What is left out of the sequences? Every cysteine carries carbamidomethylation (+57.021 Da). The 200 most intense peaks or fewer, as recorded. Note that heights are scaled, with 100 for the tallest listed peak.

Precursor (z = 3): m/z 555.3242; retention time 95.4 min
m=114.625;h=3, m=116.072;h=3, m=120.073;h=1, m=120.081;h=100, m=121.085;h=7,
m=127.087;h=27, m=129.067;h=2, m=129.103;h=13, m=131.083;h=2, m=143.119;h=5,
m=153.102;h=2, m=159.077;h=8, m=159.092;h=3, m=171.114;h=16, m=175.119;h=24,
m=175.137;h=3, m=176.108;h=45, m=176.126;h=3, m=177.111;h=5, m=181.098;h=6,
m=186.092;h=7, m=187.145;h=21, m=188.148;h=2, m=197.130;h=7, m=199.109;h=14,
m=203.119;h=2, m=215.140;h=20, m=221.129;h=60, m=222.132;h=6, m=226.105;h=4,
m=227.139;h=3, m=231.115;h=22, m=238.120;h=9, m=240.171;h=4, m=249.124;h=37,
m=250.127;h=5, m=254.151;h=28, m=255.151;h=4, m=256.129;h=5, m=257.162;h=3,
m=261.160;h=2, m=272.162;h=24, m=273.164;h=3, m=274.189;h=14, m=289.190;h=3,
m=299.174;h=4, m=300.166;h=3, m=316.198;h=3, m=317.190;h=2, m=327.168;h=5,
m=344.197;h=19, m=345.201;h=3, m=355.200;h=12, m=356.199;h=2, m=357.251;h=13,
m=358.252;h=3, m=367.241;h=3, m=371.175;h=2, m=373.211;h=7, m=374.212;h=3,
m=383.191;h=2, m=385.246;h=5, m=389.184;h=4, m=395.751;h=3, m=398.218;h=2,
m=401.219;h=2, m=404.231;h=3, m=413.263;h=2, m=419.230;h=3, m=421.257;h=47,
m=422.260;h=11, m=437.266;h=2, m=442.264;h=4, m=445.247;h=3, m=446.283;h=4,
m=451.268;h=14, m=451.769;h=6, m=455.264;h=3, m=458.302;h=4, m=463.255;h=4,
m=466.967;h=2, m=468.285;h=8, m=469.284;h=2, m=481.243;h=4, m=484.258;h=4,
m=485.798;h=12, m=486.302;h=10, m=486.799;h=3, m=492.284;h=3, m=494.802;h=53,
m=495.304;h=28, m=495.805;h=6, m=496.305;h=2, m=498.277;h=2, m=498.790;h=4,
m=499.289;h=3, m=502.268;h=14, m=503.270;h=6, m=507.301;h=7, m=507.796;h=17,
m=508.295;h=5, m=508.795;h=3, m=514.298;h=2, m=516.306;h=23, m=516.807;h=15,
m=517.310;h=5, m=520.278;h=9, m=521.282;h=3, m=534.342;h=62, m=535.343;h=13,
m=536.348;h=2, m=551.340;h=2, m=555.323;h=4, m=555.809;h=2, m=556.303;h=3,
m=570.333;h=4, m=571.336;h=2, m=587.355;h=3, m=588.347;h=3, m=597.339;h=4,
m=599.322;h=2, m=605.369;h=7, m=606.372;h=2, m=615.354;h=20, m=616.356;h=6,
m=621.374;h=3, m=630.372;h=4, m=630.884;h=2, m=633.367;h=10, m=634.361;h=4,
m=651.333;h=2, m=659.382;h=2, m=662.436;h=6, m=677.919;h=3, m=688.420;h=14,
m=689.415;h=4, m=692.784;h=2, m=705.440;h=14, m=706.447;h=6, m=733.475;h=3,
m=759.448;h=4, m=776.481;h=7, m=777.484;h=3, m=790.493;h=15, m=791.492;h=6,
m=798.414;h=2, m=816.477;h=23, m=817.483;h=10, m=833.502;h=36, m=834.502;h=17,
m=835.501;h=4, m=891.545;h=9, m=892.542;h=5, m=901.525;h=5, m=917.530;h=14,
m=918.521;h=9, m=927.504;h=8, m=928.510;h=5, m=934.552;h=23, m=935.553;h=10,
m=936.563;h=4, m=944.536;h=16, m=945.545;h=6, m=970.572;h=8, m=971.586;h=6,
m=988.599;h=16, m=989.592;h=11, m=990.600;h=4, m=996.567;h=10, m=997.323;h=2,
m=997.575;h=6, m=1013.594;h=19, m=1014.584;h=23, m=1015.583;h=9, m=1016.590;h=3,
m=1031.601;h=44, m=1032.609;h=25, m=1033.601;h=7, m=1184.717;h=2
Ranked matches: none found
Measured neutral mass: 1662.951 Da

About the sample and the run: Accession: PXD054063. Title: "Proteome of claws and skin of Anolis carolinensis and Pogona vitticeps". Species listed for the study: Anolis carolinensis and Pogona vitticeps. Sample details: material: back skin. The sample was digested using trypsin. The instrument in this experiment was Orbitrap Exploris 480; ions were fragmented by HCD.